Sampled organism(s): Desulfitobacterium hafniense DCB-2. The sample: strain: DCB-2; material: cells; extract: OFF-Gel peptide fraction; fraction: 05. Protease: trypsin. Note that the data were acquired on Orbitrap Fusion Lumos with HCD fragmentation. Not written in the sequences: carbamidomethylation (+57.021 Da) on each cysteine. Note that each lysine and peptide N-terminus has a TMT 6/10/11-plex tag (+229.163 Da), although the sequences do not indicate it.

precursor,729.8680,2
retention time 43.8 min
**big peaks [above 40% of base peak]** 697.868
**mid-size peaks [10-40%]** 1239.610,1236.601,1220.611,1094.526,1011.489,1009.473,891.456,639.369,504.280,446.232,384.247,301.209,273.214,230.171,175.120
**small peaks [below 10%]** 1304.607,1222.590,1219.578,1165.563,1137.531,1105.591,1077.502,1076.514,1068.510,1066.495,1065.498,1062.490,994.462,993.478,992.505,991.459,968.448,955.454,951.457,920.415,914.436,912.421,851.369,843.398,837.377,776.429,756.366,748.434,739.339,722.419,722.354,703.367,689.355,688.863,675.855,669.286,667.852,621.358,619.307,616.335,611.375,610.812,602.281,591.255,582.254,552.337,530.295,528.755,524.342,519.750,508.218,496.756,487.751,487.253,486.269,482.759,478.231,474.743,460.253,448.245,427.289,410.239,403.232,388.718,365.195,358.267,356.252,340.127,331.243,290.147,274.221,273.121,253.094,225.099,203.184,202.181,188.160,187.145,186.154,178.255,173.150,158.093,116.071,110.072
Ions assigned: imm H = 110.07, y1-NH3 = 158.09, y1 = 175.12, tag ion = 230.17, y2-NH3 = 273.12, a1 = 273.21, y2 = 290.15, b1 = 301.21, int. SHD = 340.13, b2-CH4SO = 384.25, y3 = 403.23, b2 = 448.25, b7^2+ = 478.23, y4-H2O = 486.27, y4-NH3 = 487.25, y4 = 504.28, int. PASHD = 508.22, b8-H2O^2+ = 519.75, b8^2+ = 528.76, b4-CH4SO = 552.34, y5-NH3 = 602.28, b4 = 616.34, y5 = 619.31, b5-CH4SO = 639.37, prec-CH4SO^2+ = 697.87, b5 = 703.37, y6-NH3 = 739.34, y6 = 756.37, b6-CH4SO = 776.43, y7 = 843.40, b7-CH4SO = 891.46, y8 = 914.44, b7 = 955.45, b8-CH4SO = 992.51, y9-H2O = 993.48, y9-NH3 = 994.46, y9 = 1011.49, y10-CH4SO = 1094.53, b9-CH4SO = 1105.59, b10-CH4SO = 1220.61
Call: AM[+15.9949]PASHDTIDR
Reliability: confident, 99%
Mods: oxidation on M2
Theoretical neutral mass: 1457.7136 Da
Matched intensity: 64%
Bond coverage: 10 of 10
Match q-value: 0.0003
Species: Desulfitobacterium hafniense
Order taken from the database: none